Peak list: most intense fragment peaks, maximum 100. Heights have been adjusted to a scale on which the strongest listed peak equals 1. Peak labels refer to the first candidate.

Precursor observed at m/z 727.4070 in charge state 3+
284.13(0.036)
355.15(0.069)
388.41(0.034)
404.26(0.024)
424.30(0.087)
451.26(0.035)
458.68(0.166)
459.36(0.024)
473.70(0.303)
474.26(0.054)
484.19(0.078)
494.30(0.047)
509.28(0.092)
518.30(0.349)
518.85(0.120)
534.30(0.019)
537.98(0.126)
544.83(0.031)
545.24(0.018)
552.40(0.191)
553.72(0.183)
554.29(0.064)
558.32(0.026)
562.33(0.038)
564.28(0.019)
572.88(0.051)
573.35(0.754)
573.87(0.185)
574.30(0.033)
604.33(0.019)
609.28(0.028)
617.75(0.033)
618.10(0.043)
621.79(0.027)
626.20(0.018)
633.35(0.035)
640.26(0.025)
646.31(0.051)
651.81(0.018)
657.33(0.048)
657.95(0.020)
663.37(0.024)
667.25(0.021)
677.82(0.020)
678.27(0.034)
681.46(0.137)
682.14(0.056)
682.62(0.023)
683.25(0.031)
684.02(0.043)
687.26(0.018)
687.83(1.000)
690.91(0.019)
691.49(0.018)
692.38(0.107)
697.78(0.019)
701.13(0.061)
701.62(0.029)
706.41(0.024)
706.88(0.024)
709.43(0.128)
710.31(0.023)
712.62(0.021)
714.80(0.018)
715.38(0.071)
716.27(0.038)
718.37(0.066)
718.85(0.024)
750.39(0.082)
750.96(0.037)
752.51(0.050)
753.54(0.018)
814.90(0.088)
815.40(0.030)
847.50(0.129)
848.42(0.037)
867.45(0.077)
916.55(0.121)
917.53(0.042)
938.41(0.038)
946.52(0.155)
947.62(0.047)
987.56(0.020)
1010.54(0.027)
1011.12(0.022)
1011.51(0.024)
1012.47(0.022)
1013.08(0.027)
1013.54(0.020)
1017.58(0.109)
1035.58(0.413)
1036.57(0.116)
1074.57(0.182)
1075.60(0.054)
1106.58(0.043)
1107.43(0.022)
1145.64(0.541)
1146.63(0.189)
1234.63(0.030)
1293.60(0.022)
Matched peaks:
552.40  y_2
681.46  y_3
752.51  y_4
867.45  y_5
1035.58  y_7
518.30  y_7^2
1106.58  y_8
553.72  y_8^2
1234.63  y_9
404.26  b_1
718.37  b_4
847.50  b_5
424.30  b_5^2
946.52  b_6
473.70  b_6^2
1074.57  b_7
537.98  b_7^2
1145.64  b_8
573.35  b_8^2
750.39  b_12^2
814.90  b_13^2
663.37  y_3-H2O
1017.58  y_7-H2O
509.28  y_7-H2O^2
753.54  y_4 M+1
848.42  b_5 M+1
947.62  b_6 M+1
1036.57  y_7 M+1
1075.60  b_7 M+1
1107.43  y_8 M+1
1146.63  b_8 M+1
Best hit: [TMTpro]-VSLNEVQAPADAEK[TMTpro]T (confidence 99%)
Calculated mass: 2179.1982 Da
Mass error: +0.5 ppm
Matched intensity: 55%
Backbone bonds with an ion: 10 of 14
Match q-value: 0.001
From protein: Putative secreted protein (KY5_1774c, A0A291Q5B0)
Precursor neutral mass: 2179.199 Da
Cleavage: one end was not made by the enzyme

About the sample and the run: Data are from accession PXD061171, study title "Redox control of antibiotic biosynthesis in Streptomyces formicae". The origin of the sample is Streptomyces formicae. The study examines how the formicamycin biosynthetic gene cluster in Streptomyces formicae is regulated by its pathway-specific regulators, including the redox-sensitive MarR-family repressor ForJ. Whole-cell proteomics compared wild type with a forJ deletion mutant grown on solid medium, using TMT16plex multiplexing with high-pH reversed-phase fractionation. Sample details: material: whole-cell biomass; medium: SFM agar; time: 5 days growth. Proteins were cut into peptides with trypsin. The spectra come from Orbitrap Eclipse, and fragmentation was by CID. Low-resolution MS/MS; allow 0.5 m/z on fragment masses.